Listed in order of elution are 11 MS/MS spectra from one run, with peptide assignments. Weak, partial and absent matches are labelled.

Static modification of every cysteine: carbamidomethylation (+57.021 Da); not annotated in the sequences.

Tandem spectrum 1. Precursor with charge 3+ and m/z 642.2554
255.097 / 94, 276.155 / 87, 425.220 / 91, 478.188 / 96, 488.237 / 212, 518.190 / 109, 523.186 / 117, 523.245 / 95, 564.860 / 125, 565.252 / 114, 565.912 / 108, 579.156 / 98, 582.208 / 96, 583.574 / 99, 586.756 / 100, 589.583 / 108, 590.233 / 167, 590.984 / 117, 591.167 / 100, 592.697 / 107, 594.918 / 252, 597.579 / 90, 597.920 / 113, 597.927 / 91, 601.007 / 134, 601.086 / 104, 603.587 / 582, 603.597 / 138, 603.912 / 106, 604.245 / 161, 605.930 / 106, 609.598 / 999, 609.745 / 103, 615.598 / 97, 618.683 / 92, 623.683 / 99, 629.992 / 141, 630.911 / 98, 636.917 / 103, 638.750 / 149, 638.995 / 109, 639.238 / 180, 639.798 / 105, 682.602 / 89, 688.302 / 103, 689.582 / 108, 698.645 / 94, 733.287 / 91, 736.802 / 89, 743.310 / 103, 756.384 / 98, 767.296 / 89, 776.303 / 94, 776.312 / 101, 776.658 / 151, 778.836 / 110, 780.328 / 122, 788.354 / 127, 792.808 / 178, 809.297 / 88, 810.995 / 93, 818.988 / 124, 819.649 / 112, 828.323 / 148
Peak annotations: 276.155: y2, 488.237: y4, 582.208: b5, 603.912: y16+++, 604.245: y16+++ isotope, 609.598: prec-H3PO4+++, 639.238: b6, 736.802: y13++, 756.384: y7-H3PO4, 776.312: b15-H3PO4++, 780.328: y6-NH3, 792.808: y14-NH3++, 809.297: b8-H2O, 828.323: y15-NH3++
Best match: DHAEEGTSEDGT[Phospho]KPDEK
Confidence: 45%
Close rivals: DHAEEGTS[Phospho]EDGTKPDEK - 25%; DHAEEGT[Phospho]SEDGTKPDEK - 20%
Taxon: Homo sapiens; Measured neutral mass: 1923.744 Da

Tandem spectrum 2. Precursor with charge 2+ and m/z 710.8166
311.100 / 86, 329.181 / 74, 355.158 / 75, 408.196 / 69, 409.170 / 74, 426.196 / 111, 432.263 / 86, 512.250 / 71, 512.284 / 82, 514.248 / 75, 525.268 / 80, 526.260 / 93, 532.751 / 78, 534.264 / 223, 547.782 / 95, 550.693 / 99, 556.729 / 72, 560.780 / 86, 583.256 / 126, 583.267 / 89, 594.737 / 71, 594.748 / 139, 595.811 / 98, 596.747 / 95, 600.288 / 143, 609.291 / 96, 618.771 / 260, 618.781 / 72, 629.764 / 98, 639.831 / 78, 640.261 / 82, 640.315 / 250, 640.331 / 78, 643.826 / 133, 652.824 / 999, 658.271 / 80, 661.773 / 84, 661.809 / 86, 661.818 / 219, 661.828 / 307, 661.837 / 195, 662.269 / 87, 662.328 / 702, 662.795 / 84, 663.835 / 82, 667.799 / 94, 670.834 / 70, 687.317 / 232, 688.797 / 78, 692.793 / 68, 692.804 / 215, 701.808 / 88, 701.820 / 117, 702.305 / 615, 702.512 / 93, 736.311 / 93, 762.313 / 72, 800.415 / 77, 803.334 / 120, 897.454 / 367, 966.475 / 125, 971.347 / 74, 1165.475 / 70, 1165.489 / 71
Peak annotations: 426.196: b5-H3PO4, 534.264: y10-H3PO4++, 583.256: y10++, 600.288: y5, 618.771: y11++, 661.828: prec-H3PO4++, 687.317: y6, 701.808: prec-H2O++, 702.305: prec-NH3++, 800.415: y7, 803.334: b8-H2O, 897.454: y8, 966.475: y9-H3PO4, 1165.489: y10
Best match: SPATS[Phospho]PISSNSHR
Confidence: 98%
Formula: C54H90N19O24P; Matched intensity: 31%; Backbone bonds with an ion: 6 of 12; Taxon: Homo sapiens; Measured neutral mass: 1419.619 Da; Order taken from the database: S1-P2, T4-S5, S9-R13

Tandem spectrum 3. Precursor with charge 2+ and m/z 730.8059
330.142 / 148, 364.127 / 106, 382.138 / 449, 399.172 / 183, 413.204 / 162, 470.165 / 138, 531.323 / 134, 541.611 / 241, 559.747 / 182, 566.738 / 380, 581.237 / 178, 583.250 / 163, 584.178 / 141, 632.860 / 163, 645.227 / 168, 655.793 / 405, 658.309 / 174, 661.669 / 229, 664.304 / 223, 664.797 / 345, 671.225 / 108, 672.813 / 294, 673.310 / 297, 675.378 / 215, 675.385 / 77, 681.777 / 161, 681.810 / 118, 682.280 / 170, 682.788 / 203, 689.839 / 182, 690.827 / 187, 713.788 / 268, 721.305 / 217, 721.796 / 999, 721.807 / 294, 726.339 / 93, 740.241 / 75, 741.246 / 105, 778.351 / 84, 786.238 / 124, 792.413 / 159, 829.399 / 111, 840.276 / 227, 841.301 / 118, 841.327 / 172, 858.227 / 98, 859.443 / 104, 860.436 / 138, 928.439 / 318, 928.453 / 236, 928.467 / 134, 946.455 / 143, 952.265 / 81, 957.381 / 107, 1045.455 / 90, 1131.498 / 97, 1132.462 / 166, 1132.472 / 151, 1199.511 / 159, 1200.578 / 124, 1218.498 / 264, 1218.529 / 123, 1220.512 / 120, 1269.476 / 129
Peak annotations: 330.142: b3, 531.323: y5, 675.378: y7, 681.810: prec-H3PO4++, 721.796: prec-H2O++, 786.238: b7, 859.443: y9-H3PO4, 946.455: y10-H3PO4, 1218.498: y12, 1269.476: b13-NH3
Best match: QNSSSS[Phospho]DSGGSIVR
Confidence: 70%
Close rivals: QNSSS[Phospho]SDSGGSIVR - 15%
Taxon: Homo sapiens; Measured neutral mass: 1459.597 Da

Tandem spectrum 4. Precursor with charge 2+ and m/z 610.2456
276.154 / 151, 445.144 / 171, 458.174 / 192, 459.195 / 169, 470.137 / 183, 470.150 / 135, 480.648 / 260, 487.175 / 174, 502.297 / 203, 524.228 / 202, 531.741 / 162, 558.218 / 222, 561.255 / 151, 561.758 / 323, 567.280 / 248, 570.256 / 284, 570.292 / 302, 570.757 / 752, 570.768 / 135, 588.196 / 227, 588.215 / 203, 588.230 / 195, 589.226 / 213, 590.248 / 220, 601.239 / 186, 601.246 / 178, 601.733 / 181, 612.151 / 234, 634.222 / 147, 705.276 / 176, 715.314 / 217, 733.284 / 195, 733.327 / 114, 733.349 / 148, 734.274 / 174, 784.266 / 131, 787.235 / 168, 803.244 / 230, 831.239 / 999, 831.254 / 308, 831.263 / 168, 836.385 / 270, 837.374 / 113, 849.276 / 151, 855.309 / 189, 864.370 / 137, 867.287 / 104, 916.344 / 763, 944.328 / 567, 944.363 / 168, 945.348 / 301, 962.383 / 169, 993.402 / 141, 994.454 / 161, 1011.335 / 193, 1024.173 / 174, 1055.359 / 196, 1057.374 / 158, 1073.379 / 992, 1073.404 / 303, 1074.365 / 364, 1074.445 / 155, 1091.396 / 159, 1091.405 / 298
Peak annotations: 276.154: y2, 458.174: internal TY[Phospho]L, 470.150: b3-NH3, 487.175: b3, 558.218: y7-NH3++, 561.255: prec-H3PO4++, 588.215: b4, 601.239: prec-H2O++, 601.733: prec-NH3++, 715.314: y5-H2O, 733.327: y5, 831.254: b5, 916.344: a6, 944.328: b6, 1055.359: b7-H2O, 1073.379: b7
Best match: SRY[Phospho]TY[Phospho]LEK
Confidence: 95%
Formula: C48H76N12O21P2; Matched intensity: 30%; Backbone bonds with an ion: 5 of 7; Taxon: Homo sapiens; Measured neutral mass: 1218.477 Da; Order taken from the database: S1-Y3

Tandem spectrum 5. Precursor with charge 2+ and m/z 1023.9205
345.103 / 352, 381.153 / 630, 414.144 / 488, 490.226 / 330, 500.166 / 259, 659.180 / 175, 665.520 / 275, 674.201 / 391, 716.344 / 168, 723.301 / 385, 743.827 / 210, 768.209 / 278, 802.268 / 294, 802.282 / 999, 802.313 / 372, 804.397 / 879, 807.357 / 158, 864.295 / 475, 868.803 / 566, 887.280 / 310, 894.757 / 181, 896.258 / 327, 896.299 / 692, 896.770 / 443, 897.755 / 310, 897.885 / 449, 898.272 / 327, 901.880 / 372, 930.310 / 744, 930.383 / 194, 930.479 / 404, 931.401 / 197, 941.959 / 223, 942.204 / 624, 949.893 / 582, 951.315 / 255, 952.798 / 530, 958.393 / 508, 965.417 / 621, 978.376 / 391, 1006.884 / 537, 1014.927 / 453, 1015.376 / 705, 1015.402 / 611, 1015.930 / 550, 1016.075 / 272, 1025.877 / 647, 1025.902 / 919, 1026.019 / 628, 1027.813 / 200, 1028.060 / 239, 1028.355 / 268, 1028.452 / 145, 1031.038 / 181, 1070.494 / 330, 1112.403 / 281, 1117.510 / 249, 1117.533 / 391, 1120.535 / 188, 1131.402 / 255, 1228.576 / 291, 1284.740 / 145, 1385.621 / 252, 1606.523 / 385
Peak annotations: 414.144: b4-NH3, 490.226: y4, 674.201: b5, 802.268: b6, 930.310: b7, 949.893: y16-NH3++, 958.393: y16++, 1015.402: prec-NH3++, 1117.510: y10
Best match: MNGQY[Phospho]QQPTDSLNNDNK
Confidence: 90%
Formula: C79H124N25O35PS; Matched intensity: 16%; Backbone bonds with an ion: 5 of 16; Taxon: Homo sapiens; Measured neutral mass: 2045.826 Da; Order taken from the database: N2-Y5, P8-N13, N14-K17

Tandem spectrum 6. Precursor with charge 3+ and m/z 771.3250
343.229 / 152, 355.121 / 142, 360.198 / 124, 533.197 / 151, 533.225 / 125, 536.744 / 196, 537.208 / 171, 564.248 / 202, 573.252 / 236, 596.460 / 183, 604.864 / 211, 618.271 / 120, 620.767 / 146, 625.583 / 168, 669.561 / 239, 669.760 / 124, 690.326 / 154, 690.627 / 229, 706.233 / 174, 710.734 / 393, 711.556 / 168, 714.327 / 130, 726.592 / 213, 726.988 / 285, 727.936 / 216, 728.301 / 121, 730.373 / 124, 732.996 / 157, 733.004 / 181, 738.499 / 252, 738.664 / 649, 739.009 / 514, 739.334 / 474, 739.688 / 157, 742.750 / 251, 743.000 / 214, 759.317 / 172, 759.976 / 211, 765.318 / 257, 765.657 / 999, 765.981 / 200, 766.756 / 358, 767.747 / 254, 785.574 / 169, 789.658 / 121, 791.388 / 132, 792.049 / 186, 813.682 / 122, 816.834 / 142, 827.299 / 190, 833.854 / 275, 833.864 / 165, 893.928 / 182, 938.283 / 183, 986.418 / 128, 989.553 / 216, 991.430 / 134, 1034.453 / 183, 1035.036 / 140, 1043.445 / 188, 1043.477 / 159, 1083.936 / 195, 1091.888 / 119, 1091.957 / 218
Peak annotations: 620.767: b11++, 669.760: y11++, 738.664: prec-H3PO4+++, 765.318: prec-H2O+++, 765.657: prec-NH3+++, 833.854: y14++, 1034.453: y18++, 1091.957: y19++
Best match: EDSNSLTLNHEAEKEDS[Phospho]ADK
Confidence: 70%
Close rivals: EDS[Phospho]NSLTLNHEAEKEDSADK - 5%; EDSNSLT[Phospho]LNHEAEKEDSADK - 5%
Taxon: Homo sapiens; Measured neutral mass: 2310.953 Da

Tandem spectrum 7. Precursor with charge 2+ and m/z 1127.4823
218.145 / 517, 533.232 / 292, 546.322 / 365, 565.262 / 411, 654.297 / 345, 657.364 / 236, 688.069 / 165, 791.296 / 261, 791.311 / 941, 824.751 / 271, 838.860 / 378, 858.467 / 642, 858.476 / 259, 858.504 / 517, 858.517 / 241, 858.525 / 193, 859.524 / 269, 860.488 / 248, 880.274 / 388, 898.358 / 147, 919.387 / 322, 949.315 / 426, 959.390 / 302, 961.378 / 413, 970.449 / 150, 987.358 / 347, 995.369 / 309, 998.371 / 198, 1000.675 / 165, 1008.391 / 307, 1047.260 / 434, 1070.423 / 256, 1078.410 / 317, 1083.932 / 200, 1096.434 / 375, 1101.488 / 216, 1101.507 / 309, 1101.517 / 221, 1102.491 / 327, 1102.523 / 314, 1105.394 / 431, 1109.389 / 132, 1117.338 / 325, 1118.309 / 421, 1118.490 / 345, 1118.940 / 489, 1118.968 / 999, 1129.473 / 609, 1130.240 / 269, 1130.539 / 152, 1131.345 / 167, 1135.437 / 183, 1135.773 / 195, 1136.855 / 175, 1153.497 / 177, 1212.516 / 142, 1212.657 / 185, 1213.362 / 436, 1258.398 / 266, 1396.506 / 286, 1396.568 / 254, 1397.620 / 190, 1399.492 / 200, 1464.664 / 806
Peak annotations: 533.232: b6, 546.322: y5, 657.364: y6-NH3, 791.311: b8, 858.467: y8, 1101.507: y9, 1118.490: prec-H2O++, 1118.968: prec-NH3++, 1396.506: b12
Best match: GSSSVDEESFQY[Phospho]PSQQATVK
Confidence: 60%
Measured neutral mass: 2252.950 Da

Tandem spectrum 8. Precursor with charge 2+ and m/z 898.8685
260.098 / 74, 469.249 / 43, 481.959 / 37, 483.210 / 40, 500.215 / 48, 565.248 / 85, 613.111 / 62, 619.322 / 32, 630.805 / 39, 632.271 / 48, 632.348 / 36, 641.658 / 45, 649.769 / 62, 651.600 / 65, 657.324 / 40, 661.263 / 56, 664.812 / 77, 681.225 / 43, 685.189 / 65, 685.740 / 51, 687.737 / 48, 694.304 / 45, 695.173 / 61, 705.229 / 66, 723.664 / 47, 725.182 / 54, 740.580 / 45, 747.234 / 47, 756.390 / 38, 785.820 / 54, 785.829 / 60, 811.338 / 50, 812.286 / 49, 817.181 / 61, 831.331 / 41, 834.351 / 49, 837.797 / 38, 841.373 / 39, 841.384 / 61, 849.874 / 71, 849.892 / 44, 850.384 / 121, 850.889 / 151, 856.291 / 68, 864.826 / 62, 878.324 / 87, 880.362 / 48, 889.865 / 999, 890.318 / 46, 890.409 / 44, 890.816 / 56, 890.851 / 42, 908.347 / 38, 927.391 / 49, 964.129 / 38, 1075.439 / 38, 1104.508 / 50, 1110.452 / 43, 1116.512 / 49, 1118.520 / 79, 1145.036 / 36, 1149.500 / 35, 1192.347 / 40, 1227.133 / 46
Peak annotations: 500.215: b4, 661.263: y4, 681.225: b5, 785.820: y12++, 834.351: y13++, 849.874: prec-H3PO4++, 889.865: prec-H2O++, 1116.512: y9
Best match: EPCIT[Phospho]PSGITY[Phospho]DRK
Confidence: 70%
Close rivals: EPCIT[Phospho]PSGIT[Phospho]YDRK - 5%; EPCITPSGIT[Phospho]Y[Phospho]DRK - 5%
Measured neutral mass: 1795.722 Da

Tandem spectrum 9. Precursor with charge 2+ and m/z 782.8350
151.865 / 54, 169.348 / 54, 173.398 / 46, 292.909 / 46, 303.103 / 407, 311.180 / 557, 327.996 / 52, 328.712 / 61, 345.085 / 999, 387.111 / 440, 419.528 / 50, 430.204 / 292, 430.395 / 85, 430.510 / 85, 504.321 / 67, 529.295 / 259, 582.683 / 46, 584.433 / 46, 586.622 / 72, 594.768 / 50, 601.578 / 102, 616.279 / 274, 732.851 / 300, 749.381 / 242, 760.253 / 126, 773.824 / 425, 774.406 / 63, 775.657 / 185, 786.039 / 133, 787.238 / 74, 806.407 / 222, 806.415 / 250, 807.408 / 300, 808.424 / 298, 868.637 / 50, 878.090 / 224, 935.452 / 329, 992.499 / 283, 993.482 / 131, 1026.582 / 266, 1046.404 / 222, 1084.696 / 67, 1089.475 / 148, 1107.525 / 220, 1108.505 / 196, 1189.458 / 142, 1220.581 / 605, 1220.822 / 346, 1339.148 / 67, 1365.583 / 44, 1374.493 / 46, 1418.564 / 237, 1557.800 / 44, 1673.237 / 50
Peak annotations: 345.085: b2, 749.381: y6, 773.824: prec-H2O++, 806.407: y7, 935.452: y8, 1220.581: y11, 1418.564: b12
Best match: TY[Phospho]LDGEGCIVTEK
Confidence: 90%
Formula: C63H102N15O27PS; Matched intensity: 29%; Backbone bonds with an ion: 5 of 12; Taxon: Homo sapiens; Measured neutral mass: 1563.655 Da; Order taken from the database: T1-Y2, L3-G5, C8-E12

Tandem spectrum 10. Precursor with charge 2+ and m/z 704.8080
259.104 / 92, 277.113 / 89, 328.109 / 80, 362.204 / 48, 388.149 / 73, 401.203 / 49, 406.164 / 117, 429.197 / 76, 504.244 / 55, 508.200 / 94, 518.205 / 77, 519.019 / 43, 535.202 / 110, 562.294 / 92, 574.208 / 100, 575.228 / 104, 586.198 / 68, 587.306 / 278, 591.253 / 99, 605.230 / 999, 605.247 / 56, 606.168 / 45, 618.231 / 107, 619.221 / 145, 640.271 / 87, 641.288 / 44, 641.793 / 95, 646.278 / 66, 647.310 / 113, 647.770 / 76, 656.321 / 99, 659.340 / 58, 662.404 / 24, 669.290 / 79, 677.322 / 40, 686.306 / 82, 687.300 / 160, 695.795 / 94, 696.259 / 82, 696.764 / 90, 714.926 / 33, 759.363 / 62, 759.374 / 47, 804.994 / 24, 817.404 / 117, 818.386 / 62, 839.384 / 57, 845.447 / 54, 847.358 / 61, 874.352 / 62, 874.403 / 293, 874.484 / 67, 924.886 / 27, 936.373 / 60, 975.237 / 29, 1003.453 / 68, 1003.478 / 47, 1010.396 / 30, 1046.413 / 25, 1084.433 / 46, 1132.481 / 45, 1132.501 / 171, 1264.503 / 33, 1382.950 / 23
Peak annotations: 259.104: b2-H2O, 388.149: b3-H2O, 406.164: b3, 429.197: y7-NH3++, 518.205: y3, 535.202: b4, 574.208: b5-H2O, 605.230: y4, 687.300: b6-H2O, 695.795: prec-H2O++, 874.403: y7, 1003.453: y8, 1132.501: y9
Best match: EFEEGLVSQY[Phospho]K
Confidence: 99%
Formula: C60H90N13O24P; Matched intensity: 41%; Backbone bonds with an ion: 5 of 10; Taxon: Homo sapiens; Measured neutral mass: 1407.601 Da; Order taken from the database: E1-F2, G5-V7, Q9-K11

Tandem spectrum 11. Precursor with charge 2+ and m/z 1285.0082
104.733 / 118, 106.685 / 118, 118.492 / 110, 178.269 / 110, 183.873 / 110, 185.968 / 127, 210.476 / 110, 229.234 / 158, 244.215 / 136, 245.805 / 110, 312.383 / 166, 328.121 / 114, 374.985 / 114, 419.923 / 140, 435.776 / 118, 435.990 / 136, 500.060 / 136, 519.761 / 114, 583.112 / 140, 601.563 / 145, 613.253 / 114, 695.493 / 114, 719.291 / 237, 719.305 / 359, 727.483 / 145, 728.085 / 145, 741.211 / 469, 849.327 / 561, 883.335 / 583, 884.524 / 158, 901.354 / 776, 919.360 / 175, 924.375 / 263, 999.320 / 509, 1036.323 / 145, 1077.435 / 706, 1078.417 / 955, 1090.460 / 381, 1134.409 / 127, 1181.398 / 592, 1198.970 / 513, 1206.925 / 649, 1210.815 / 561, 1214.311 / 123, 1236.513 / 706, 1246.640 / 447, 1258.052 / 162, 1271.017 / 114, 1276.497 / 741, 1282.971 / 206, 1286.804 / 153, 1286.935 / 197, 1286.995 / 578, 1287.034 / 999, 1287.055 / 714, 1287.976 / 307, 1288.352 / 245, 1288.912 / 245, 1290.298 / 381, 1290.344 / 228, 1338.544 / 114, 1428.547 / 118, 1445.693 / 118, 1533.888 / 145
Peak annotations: 719.291: y5, 901.354: b9-H3PO4, 919.360: y7, 999.320: b9, 1077.435: y9, 1198.970: y21++, 1276.497: prec-NH3++
Best match: TATCHS[Phospho]SSSPPIDAASAEPY[Phospho]GFR
Confidence: 15%
Close rivals: TATCHSSSS[Phospho]PPIDAASAEPY[Phospho]GFR - 10%; T[Phospho]ATCHSSSSPPIDAASAEPY[Phospho]GFR - 10%; TATCHSSS[Phospho]SPPIDAASAEPY[Phospho]GFR - 10%
Measured neutral mass: 2568.002 Da

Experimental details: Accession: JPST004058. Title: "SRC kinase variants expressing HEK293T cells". Taxonomy: Homo sapiens. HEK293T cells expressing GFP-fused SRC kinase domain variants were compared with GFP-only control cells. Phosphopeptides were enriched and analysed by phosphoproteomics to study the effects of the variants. Conditions of this sample: strain: HEK293T; material: cell lysate; extract: TiO2 phosphopeptide enrichment. The digestion used trypsin.